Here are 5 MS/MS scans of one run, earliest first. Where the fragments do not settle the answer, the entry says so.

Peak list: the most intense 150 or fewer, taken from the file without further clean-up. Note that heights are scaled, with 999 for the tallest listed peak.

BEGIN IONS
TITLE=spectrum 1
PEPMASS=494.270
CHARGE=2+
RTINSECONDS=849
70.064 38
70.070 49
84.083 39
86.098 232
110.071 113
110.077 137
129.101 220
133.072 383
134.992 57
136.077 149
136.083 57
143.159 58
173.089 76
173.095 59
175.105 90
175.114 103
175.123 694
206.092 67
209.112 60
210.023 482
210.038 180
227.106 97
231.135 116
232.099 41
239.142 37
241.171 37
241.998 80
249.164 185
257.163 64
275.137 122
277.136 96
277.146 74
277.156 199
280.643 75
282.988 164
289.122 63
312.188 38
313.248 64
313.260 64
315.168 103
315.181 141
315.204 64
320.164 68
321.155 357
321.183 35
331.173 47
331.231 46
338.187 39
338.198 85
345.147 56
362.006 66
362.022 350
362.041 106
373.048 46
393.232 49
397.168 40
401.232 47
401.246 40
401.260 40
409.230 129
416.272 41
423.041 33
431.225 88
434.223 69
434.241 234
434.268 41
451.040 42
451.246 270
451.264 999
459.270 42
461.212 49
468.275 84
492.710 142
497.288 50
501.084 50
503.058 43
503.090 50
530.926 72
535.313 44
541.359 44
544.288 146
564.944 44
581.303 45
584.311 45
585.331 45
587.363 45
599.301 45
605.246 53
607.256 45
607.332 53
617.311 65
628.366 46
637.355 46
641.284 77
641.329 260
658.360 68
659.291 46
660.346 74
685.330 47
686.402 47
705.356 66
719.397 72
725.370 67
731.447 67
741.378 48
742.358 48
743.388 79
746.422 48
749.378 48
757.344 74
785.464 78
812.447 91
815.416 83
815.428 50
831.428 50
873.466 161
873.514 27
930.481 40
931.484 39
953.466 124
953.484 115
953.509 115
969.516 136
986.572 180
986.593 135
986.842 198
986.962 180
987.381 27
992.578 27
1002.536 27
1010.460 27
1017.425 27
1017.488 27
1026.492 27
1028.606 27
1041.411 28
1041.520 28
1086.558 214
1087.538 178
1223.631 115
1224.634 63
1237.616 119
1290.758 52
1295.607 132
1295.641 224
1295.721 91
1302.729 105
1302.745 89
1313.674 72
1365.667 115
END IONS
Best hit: not identified

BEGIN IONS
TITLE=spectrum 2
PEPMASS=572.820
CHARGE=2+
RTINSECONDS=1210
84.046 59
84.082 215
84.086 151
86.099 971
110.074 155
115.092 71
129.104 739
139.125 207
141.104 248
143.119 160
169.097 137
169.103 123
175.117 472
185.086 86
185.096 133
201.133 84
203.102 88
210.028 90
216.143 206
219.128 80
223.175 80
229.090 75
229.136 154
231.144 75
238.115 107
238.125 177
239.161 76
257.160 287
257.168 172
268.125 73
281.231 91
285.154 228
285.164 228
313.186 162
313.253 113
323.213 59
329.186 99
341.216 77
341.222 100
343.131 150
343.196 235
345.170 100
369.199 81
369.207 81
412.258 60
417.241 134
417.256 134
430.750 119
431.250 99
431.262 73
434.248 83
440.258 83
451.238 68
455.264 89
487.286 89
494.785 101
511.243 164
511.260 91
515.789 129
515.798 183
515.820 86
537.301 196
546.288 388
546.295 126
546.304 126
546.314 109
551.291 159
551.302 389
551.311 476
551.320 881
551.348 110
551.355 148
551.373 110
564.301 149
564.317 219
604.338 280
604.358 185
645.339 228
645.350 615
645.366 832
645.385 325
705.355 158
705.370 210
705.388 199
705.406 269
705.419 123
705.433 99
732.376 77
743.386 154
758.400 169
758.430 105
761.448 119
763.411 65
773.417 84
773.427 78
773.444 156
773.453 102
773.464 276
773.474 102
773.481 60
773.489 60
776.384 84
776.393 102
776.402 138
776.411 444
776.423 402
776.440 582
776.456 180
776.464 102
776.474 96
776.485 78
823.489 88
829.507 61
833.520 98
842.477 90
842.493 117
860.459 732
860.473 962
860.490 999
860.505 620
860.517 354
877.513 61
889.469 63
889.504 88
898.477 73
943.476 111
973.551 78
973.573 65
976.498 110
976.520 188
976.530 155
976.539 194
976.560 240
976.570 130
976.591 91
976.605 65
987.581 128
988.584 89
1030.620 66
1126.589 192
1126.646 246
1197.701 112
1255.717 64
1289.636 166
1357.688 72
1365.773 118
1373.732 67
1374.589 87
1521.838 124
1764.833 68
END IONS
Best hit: APSIATGLATSR (high)
Fragment matches: 141.10 a2, 169.10 b2, 175.12 y1, 238.12 b3-H2O, 341.22 a4, 369.21 b4, 537.30 y11 2+, 564.30 precursor-NH3 2+, 604.34 y6, 705.39 y7, 776.42 y8, 889.50 y9, 976.54 y10

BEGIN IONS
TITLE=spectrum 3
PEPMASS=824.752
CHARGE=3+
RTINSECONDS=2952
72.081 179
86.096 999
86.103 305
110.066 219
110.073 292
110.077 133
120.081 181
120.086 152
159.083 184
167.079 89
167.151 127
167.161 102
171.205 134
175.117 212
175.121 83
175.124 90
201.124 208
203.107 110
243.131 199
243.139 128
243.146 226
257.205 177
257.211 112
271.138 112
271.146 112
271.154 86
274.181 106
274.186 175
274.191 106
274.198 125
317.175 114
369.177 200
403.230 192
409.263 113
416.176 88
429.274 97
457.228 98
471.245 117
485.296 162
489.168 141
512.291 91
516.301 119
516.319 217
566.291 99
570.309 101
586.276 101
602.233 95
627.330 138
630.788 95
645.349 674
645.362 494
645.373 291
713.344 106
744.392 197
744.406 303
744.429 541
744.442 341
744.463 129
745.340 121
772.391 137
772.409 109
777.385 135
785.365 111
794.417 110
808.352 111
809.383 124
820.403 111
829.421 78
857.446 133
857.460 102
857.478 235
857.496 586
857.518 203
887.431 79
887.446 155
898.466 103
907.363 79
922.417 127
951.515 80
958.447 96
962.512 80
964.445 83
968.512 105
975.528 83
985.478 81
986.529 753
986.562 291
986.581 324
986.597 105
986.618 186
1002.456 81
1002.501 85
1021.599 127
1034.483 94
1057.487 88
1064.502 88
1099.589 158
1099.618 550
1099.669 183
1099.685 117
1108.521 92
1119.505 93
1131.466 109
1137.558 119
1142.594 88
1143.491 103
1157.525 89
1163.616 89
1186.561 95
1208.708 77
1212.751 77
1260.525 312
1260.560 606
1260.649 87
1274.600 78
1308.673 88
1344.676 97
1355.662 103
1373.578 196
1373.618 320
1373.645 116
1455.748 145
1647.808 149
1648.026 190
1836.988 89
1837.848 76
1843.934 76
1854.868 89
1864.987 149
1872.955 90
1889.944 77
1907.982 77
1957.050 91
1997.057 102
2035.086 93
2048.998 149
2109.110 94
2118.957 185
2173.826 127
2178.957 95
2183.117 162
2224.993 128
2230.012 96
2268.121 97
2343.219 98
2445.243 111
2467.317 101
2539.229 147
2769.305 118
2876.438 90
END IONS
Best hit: unidentified

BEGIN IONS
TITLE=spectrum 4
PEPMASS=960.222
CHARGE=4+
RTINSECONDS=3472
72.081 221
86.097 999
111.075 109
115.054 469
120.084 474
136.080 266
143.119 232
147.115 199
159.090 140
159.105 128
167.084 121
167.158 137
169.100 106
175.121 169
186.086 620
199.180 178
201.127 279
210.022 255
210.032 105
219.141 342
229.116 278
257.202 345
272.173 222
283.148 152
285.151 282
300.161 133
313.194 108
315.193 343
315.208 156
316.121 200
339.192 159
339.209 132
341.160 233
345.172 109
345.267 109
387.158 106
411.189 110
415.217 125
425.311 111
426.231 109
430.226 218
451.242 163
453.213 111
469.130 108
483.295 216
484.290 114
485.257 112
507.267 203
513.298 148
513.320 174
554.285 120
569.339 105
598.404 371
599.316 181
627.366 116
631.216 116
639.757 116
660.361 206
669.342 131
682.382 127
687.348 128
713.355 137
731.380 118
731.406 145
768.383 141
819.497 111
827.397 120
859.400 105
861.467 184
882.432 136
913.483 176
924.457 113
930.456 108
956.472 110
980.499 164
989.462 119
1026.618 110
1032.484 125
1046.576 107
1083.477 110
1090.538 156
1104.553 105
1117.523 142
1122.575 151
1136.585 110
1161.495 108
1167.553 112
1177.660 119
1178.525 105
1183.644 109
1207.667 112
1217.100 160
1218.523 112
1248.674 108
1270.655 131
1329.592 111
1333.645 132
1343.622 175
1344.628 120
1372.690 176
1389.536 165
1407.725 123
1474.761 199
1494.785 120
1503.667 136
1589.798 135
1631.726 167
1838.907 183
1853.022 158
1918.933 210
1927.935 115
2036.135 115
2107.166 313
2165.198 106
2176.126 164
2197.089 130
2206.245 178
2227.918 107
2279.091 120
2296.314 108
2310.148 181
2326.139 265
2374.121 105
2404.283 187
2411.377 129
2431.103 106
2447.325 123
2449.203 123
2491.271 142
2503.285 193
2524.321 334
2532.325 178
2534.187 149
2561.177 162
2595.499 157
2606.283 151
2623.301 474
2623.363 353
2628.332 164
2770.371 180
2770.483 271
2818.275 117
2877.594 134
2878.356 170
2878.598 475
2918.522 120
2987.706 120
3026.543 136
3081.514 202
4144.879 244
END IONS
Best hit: not identified

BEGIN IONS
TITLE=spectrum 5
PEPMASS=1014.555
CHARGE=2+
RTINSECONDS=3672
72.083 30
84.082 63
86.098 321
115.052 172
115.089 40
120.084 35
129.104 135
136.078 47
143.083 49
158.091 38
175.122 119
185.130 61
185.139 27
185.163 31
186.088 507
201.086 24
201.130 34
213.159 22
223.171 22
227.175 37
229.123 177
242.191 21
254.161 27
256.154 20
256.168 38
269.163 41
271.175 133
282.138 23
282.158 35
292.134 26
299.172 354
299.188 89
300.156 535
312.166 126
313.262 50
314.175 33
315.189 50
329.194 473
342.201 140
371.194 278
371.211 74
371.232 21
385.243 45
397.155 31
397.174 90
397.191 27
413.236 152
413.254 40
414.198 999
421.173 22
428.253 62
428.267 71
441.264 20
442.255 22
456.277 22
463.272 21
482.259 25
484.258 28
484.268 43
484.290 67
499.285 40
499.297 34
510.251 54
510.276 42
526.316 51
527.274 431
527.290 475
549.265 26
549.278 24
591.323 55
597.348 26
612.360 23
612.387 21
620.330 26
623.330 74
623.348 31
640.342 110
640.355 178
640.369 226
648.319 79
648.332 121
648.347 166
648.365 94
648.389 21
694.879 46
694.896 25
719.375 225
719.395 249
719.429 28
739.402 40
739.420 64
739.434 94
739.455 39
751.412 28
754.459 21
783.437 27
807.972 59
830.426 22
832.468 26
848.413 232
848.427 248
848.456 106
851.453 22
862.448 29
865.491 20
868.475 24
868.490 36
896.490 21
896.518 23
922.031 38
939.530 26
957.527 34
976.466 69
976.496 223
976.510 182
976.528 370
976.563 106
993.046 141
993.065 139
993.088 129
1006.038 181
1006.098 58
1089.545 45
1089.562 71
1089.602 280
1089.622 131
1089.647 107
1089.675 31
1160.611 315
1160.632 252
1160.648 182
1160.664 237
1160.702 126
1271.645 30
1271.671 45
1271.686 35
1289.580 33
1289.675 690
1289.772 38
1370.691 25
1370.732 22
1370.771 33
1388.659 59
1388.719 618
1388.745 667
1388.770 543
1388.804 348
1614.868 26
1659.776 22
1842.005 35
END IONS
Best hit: unidentified

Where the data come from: Source organism: Streptomyces globisporus. Sample details: material: mycelium; setting: rhizosphere isolate of wild medicinal plants; medium: ISP-4 broth; time: 3 days growth; extract: intracellular proteins, tryptic digest. Enzyme: trypsin. Instrument | TripleTOF 5600.